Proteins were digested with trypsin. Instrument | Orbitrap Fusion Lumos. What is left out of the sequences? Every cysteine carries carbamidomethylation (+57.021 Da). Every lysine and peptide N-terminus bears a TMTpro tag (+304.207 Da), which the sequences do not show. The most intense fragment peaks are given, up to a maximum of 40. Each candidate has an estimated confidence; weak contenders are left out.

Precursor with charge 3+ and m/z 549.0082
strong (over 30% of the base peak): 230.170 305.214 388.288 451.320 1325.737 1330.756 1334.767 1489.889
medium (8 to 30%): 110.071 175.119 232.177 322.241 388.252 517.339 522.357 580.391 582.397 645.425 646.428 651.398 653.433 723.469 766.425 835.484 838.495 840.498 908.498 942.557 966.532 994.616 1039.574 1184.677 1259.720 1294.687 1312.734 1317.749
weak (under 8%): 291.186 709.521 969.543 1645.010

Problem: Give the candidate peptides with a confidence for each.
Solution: KAADEAK, probability 99%

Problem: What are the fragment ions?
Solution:
305.214 whole tag
451.320 y1
522.357 y2
651.398 y3
709.521 a1
766.425 y4
908.498 y6
994.616 b4
1645.010 p

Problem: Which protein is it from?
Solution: ATP-dependent RNA helicase DHX15 (Dhx15, O35286), residues 608 to 614.

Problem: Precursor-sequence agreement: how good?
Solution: The mass error is 0.0 ppm, as the calculated m/z is 549.0082.